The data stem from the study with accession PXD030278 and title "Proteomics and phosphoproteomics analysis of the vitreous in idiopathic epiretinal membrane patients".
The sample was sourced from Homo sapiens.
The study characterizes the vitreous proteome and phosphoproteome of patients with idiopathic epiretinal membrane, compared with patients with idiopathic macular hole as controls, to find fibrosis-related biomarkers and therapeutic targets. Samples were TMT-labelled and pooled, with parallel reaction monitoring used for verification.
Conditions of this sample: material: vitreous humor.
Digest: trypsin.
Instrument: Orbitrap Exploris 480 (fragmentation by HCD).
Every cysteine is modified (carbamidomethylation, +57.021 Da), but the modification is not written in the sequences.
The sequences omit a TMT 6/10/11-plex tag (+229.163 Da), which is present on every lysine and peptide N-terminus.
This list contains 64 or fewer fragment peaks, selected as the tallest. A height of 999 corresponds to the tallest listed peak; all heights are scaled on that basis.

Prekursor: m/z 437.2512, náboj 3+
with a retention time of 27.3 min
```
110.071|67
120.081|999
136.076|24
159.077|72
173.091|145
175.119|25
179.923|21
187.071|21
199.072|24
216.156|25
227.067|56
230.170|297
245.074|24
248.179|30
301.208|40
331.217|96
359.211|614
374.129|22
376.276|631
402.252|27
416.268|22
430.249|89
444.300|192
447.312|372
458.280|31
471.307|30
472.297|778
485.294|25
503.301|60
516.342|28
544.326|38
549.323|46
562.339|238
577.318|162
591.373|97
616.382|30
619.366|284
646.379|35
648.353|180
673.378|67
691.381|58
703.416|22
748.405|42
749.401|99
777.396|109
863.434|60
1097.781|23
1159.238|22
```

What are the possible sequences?
EIFEDAK
Certainty: confident
Other possibilities: none in contention

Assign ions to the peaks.
120.081: Imm-F, 159.077: internal DA-28, 187.071: internal DA, 227.067: internal ED-18, 230.170: tag ion, 245.074: internal ED, 331.217: a1, 359.211: b1, 376.276: y1, 444.300: a2, 447.312: y2, 472.297: b2, 544.326: y3-18, 562.339: y3, 591.373: a3, 619.366: b3, 691.381: y4, 748.405: b4, 863.434: b5

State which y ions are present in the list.
y1, y2, y3 and y4.